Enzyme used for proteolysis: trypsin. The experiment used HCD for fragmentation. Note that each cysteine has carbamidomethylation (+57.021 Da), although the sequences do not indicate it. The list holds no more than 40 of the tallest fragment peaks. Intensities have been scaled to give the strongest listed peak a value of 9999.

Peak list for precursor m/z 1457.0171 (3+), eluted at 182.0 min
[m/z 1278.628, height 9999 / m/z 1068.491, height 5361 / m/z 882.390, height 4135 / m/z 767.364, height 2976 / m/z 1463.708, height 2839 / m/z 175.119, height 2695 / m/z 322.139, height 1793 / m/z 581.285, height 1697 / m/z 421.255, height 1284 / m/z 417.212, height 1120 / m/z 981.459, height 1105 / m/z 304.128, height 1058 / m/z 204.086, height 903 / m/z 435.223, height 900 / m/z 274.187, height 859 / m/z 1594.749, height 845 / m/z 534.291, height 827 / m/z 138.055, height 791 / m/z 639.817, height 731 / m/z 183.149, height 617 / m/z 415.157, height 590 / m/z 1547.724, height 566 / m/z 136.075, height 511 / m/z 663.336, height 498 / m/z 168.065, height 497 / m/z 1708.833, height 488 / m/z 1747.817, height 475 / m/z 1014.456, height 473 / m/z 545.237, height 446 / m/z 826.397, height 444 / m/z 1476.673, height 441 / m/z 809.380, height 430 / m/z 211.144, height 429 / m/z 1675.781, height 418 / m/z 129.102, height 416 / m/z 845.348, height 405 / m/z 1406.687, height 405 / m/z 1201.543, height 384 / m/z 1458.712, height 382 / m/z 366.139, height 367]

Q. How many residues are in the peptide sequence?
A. 38 amino acid residues.

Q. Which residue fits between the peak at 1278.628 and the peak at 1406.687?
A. Gap 128.059: glutamine (Q), residue mass 128.059.

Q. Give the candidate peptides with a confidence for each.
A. GYTLVEYETYKEAQAAMEGLNGQDLMGQPISVDWCFVR (99%)

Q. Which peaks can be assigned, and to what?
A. imm Y at 136.075 | y1 at 175.119 | int(PI-CO) at 183.149 | int(PI) at 211.144 | y2 at 274.187 | b3-H2O at 304.128 | b3 at 322.139 | int(NGQD) at 415.157 | b4-H2O at 417.212 | y3 at 421.255 | b4 at 435.223 | b5 at 534.291 | y4 at 581.285 | y10^2 at 639.817 | b6 at 663.336 | y5 at 767.364 | b7 at 826.397 | y6 at 882.390 | y7 at 981.459 | y8 at 1068.491 | b10-H2O at 1201.543 | y10 at 1278.628 | y11 at 1406.687 | y12 at 1463.708 | b13 at 1547.724 | y13 at 1594.749 | b14 at 1675.781

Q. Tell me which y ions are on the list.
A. y1, y2, y3, y4, y5, y6, y7, y8, y10, y11, y12 and y13.